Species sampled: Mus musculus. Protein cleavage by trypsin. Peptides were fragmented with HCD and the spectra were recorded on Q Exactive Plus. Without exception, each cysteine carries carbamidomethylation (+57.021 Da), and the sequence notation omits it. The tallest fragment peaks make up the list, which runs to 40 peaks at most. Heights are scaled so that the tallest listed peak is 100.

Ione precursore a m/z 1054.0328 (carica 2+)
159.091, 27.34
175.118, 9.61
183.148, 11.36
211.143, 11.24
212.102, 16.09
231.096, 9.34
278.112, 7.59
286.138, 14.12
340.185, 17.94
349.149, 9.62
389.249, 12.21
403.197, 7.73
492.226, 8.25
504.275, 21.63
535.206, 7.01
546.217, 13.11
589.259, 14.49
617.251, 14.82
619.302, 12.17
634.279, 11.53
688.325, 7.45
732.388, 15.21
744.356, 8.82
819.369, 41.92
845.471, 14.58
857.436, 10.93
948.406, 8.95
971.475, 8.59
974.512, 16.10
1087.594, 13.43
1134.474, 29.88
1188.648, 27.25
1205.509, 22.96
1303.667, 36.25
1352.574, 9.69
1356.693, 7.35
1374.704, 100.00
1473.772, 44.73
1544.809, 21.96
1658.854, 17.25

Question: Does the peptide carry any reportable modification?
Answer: Yes, it is modified: deamidation on N15.

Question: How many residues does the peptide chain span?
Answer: Residues: 19.

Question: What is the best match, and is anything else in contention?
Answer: VGEYNAVADTLEIIN[+0.9840]DTIR
ID confidence: 99%

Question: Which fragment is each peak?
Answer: y(12) 1374.704, y(13) 1473.772, y(11) 1303.667, y(10) 1188.648, y(14) 1544.809, y(4) 504.275, y(15) 1658.854, y(8) 974.512, y(6) 732.388, b(6)-NH3 617.251, y(7) 845.471, b(3) 286.138, y(9) 1087.594, b(5)-NH3 546.217, y(3) 389.249, y(5) 619.302, b(6) 634.279, int YNA 349.149, y(1) 175.118, int YN 278.112, y(12)-H2O 1356.693

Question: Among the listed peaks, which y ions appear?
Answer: y1, y3, y4, y5, y6, y7, y8, y9, y10, y11, y12, y13, y14 and y15.

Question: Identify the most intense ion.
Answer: The peak at m/z 1374.704 comes from y(12), that is, the last 12 residues (ADTLEIINDTIR), charge 1+.

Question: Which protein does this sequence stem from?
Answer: Gamma-aminobutyric acid type B receptor subunit 2 (Gabbr2, Q80T41), residues 438 to 456.

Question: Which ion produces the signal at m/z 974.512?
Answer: m/z 974.512, ion y(8), the last 8 residues (EIINDTIR), charge 1+.